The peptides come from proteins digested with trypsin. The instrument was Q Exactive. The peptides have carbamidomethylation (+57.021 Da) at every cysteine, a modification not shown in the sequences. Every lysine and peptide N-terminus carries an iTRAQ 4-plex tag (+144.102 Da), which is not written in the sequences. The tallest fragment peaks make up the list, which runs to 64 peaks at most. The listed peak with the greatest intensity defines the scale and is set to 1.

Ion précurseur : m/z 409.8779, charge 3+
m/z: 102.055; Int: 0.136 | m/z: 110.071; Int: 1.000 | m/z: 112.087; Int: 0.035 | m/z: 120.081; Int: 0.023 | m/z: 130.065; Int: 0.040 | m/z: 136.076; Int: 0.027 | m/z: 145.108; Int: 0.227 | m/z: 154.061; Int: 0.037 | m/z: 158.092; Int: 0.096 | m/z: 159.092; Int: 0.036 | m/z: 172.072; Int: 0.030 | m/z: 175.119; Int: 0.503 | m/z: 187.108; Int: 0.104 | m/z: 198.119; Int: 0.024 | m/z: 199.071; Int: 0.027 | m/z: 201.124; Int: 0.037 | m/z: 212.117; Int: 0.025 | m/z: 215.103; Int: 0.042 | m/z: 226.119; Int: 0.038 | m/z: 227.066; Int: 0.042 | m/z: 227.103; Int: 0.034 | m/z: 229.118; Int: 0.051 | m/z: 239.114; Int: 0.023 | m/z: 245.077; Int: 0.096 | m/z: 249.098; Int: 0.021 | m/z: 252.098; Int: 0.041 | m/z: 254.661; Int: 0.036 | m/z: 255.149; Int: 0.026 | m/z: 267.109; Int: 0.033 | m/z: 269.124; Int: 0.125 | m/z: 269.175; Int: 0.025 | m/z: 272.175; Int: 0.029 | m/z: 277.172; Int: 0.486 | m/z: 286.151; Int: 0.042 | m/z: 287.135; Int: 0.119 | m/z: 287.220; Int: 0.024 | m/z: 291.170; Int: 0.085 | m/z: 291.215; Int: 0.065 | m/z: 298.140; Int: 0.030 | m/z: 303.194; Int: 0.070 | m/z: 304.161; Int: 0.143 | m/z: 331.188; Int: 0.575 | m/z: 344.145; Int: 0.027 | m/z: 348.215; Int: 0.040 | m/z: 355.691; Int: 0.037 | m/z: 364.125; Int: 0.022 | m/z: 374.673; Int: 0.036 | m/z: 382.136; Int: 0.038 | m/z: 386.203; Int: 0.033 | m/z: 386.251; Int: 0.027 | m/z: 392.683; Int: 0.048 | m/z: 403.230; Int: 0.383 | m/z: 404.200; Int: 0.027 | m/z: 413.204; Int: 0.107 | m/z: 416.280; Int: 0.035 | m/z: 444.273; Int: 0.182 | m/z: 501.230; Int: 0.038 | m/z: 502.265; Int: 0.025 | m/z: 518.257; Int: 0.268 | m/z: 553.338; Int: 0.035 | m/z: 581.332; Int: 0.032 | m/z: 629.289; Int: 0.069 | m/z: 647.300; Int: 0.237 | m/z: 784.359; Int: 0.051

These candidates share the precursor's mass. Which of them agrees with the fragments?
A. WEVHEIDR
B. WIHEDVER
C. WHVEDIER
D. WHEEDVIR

B, i.e. WIHEDVER. b and y ions matched to peaks: 4 for A, 13 for B, 3 for C and 2 for D.

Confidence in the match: high
Peak identities:
- 102.055: imm(E)
- 110.071: imm(H)
- 112.087: imm(R-NH3)
- 145.108: whole tag
- 158.092: y1-NH3
- 159.092: imm(W)
- 175.119: y1
- 187.108: internal-DV-CO
- 201.124: internal-VE-CO
- 215.103: internal-DV
- 227.066: internal-ED-H2O
- 229.118: internal-VE
- 239.114: internal-HE-CO
- 245.077: internal-ED
- 249.098: internal-HE-H2O
- 267.109: internal-HE
- 286.151: y2-H2O
- 287.135: y2-NH3
- 291.170: b3++
- 303.194: a1
- 304.161: y2
- 331.188: b1
- 344.145: internal-EDV
- 355.691: b4++
- 364.125: internal-HED-H2O
- 382.136: internal-HED
- 386.203: y3-NH3
- 392.683: y6++
- 403.230: y3
- 404.200: p-NH3+++
- 413.204: b5++
- 416.280: a2
- 444.273: b2
- 501.230: y4-NH3
- 518.257: y4
- 553.338: a3
- 581.332: b3
- 629.289: y5-H2O
- 647.300: y5
- 784.359: y6